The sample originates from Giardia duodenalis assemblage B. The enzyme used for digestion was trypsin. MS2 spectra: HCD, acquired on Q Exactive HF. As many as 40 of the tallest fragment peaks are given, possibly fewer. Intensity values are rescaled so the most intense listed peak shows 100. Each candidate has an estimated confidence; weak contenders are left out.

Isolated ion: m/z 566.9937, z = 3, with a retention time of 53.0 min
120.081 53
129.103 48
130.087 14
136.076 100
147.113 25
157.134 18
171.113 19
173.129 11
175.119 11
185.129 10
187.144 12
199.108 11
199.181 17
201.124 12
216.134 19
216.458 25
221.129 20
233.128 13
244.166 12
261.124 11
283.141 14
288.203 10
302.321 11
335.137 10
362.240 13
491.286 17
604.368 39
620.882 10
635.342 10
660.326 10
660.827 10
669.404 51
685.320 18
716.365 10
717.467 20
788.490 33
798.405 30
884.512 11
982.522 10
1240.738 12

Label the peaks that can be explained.
imm. Y 136.076; y12^2 669.404; y1-H2O 129.103; y5 604.368; y7 788.490; b7 798.405; y1 147.113; internal PT-CO 171.113; internal SK 216.134; b6 685.320; internal LA-CO 157.134; y4 491.286; y1-NH3 130.087; a2 233.128; y3 362.240; internal PT 199.108; b2 261.124; internal LA 185.129; y11^2 620.882; b9 982.522; internal PTPPEL 635.342

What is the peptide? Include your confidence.
1. YPTPPELLAIIESKK: 99%

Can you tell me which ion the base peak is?
The ion at m/z 136.076 is imm. Y, corresponding to the immonium ion of tyrosine.

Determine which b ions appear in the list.
b2, b6, b7 and b9.

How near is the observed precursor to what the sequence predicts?
By calculation the m/z is 566.9941, which means an error of -0.6 ppm.

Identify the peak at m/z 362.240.
mz=362.240; ion=y3; description=the last 3 residues (SKK), charge 1+